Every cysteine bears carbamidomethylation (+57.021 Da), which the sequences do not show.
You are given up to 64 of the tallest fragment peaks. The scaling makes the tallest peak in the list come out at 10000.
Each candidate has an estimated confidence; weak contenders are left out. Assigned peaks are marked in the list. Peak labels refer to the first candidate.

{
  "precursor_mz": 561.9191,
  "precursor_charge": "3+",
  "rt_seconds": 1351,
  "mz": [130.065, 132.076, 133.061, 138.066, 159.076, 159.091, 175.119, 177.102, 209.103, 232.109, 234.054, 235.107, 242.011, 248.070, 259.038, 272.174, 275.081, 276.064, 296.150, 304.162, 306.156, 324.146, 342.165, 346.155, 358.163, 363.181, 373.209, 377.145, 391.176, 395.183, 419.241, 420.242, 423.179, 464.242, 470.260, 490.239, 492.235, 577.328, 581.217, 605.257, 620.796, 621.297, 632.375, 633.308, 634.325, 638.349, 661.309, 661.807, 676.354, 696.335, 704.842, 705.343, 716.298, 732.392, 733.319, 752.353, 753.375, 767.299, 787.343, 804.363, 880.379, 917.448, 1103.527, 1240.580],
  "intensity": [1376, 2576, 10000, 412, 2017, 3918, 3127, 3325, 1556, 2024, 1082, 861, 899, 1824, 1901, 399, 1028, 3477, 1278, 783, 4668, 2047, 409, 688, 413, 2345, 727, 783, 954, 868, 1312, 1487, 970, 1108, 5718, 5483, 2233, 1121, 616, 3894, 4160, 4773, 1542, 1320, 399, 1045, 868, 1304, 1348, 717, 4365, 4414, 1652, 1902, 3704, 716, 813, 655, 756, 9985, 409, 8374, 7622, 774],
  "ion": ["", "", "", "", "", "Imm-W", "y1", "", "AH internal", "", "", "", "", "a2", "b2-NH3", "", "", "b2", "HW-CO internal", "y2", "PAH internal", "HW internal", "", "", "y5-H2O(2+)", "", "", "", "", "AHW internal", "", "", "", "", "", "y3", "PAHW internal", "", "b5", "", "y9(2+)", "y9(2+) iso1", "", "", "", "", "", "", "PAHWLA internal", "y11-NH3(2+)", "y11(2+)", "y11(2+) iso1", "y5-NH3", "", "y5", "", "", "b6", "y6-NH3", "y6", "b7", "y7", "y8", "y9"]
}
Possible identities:
* N(+0.98)CPAHWLAQDWER | 90%
Formula: C74H102N22O22S | Calculated monoisotopic mass: 1682.7260 Da | Error: +5.6 ppm | Share of listed intensity explained: 60% | Bond coverage: 9 of 12 | Species: Mus musculus | Order taken from the database: N1-C2, P3-A4, Q9-D10

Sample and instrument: The origin of the sample is Mus musculus. Recorded for this sample: strain: HEK293T (expression host); material: purified recombinant ADAMTSL2-Myc-6xHis protein. The digestion used trypsin. Instrument: Q Exactive (fragmentation by HCD).